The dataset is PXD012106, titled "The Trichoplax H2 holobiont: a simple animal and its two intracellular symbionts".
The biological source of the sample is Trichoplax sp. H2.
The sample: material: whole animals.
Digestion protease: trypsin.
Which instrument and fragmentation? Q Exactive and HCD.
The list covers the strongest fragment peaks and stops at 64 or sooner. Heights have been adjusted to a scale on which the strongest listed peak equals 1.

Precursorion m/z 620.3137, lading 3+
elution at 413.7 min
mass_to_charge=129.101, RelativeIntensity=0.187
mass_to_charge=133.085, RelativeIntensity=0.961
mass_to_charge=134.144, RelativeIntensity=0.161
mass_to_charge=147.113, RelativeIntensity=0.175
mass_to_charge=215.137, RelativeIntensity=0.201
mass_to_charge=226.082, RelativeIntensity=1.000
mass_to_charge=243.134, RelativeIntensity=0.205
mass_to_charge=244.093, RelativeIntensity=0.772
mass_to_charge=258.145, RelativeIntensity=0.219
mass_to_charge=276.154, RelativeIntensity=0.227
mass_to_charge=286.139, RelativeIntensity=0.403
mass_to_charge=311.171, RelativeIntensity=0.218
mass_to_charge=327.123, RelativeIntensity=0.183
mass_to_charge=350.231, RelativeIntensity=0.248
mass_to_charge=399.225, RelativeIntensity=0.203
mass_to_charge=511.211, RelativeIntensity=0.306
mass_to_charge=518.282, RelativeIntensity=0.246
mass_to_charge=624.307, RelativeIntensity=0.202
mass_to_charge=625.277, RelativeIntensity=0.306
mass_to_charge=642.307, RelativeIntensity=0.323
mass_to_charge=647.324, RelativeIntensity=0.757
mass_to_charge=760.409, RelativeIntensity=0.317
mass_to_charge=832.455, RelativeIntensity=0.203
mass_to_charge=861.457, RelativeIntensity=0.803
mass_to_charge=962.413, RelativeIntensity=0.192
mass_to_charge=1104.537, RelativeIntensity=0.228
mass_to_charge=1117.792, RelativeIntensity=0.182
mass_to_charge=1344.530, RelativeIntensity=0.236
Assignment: ENIGDLINETLEELEK 99%
Monoisotopic mass: 1857.9208 Da; Precursor mass error: -0.8 ppm; Explained intensity: 71%; Cleavages seen: 9 of 15; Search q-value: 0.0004; Precursor neutral mass: 1857.919 Da; Stretches of unproven order: E1-N2, I3-L6, N8-E9, E13-L14
Annotated peaks: y1-H2O at 129.101; y1 at 147.113; int. TL at 215.137; b2-H2O at 226.082; int. LE at 243.134; b2 at 244.093; y2-H2O at 258.145; y2 at 276.154; int. IGD at 286.139; int. IGDL at 399.225; b5-H2O at 511.211; y4 at 518.282; b6-NH3 at 625.277; b6 at 642.307; y5 at 647.324; y6 at 760.409; y7 at 861.457; y9 at 1104.537